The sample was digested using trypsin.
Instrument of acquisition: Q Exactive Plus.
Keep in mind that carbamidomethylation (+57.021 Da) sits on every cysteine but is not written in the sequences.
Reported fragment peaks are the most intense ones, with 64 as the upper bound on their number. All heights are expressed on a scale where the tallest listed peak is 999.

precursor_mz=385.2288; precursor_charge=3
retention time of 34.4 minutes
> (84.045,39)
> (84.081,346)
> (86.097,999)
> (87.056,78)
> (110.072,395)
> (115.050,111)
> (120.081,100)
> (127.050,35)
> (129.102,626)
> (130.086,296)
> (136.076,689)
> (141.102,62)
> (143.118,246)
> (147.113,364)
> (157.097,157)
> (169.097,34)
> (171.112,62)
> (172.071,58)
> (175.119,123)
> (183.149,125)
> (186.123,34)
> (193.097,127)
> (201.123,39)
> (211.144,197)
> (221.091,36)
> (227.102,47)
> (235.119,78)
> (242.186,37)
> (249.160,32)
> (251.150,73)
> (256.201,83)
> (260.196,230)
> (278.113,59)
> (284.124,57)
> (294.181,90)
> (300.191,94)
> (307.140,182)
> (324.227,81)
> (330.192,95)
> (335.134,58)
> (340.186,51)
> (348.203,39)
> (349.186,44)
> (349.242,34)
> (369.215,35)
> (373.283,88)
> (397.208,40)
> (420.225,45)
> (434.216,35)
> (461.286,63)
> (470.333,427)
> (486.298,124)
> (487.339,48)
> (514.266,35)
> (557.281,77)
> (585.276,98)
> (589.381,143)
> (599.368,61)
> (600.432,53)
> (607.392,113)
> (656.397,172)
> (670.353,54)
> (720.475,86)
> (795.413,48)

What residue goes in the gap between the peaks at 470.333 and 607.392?
Observed 137.059, residue mass 137.059, matched to histidine (H).

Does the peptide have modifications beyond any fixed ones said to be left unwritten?
No.

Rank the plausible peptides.
VGGGYLHPLLK
Reliability: secure
Competing matches: none

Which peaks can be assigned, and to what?
147.113 y1; 260.196 y2; 373.283 y3; 470.333 y4; 607.392 y5; 720.475 y6; 157.097 b2; 130.086 y1-NH3; 242.186 y2-H2O; 129.102 a2; 186.123 a3; 87.056 internal GG-CO; 115.050 internal GG; 172.071 internal GGG; 183.149 internal PL-CO; 193.097 internal GY-CO; 211.144 internal PL; 221.091 internal GY; 235.119 internal HP; 251.150 internal LH; 278.113 internal GGY; 324.227 internal PLL; 335.134 internal GGGY; 348.203 internal LHP; 461.286 internal LHPL; 84.081 Imm-K-NH3; 86.097 Imm-L/I; 110.072 Imm-H; 136.076 Imm-Y